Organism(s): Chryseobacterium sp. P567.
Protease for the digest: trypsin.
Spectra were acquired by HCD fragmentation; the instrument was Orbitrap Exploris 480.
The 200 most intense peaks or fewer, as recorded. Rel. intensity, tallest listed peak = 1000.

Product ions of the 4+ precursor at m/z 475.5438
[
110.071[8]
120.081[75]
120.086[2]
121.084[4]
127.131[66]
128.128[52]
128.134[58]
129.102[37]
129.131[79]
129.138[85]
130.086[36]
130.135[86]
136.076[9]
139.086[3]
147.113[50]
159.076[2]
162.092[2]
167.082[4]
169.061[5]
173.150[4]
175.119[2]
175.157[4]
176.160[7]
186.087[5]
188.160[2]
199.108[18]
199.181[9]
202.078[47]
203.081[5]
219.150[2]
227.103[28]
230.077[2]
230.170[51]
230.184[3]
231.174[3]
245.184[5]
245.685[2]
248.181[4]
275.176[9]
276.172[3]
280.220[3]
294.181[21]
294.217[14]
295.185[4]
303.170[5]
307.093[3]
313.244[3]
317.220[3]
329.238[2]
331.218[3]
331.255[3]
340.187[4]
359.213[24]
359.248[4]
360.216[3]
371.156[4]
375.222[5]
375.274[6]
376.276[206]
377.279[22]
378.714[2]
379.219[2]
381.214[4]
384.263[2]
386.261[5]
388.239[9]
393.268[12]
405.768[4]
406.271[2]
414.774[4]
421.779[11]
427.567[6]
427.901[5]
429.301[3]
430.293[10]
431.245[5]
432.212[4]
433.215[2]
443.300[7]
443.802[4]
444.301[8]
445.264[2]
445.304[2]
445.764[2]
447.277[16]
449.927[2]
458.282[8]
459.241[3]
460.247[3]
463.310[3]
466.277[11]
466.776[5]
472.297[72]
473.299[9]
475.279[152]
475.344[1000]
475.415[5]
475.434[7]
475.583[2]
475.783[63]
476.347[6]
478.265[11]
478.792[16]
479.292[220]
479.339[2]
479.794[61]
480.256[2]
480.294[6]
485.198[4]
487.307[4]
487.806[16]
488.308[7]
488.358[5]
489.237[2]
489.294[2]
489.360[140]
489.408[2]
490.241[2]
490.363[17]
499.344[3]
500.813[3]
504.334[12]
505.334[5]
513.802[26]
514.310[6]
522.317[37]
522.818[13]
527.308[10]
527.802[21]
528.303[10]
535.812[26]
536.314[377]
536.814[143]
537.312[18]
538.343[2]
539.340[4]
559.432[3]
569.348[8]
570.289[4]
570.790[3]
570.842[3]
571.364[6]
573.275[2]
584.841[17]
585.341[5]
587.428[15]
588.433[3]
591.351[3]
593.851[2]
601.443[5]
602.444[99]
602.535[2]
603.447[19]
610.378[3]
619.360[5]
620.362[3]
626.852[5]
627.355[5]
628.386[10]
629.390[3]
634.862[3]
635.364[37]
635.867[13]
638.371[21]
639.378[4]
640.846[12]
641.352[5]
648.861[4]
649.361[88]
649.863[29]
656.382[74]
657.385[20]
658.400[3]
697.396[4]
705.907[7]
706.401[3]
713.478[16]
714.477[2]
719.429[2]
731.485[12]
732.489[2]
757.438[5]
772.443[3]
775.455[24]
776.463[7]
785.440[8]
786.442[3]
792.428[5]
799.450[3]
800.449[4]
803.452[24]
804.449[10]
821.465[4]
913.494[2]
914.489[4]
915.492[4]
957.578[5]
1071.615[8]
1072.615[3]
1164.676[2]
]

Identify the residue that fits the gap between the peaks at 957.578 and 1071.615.
The match is asparagine (N): gap 114.037, residue mass 114.043.

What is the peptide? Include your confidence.
* (+229.16)-K(+229.16)PTGDNPELIK(+229.16) (high, 99%)

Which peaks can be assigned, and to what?
536.314 b6(2+), 479.292 b5(2+), 376.276 y1, 536.814 b6(2+)+i, 489.360 y2, 602.444 y3, 649.361 b8(2+), 130.135 reporter, 129.138 reporter, 129.131 reporter, 127.131 reporter, 479.794 b5(2+)+i, 128.134 reporter, 128.128 reporter, 230.170 intact tag, 649.863 b8(2+)+i, 227.103 int. PE, 377.279 y1+i, 527.802 b6-17(2+), 603.447 y3+i, 537.312 b6(2+)+2i, 199.108 int. PT, 584.841 b7(2+), 490.363 y2+i, 713.478 y4-18, 587.428 b1, 294.217 b1(2+), 393.268 b3(2+), 640.846 b8-17(2+), 731.485 y4, 421.779 b4(2+), 527.308 b6-18(2+), 528.303 b6-17(2+)+i, 1071.615 b6, 705.907 b9(2+), 480.294 b5(2+)+2i, 585.341 b7(2+)+i, 641.352 b8-17(2+)+i, 957.578 b5, 245.184 y2(2+), 697.396 b9-17(2+), 359.248 y1-17, 485.198 int. PTGDN, 414.774 y5(2+), 405.768 y5-18(2+), 371.156 int. PTGD, 340.187 int. PEL, 231.174 intact tag+i, 1072.615 b6+i, 559.432 a1, 588.433 b1+i, 406.271 y5-18(2+)+i, 384.263 b3-18(2+), 732.489 y4+i, 714.477 y4-18+i, 230.077 int. DN, 159.076 int. TG, 245.685 y2(2+)+i

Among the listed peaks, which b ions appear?
b1, b3, b4, b5, b6, b7, b8 and b9.

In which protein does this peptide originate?
3',5'-cyclic-nucleotide phosphodiesterase (EU348_07400, A0A411DKX1, Chryseobacterium indologenes), residues 278 to 288.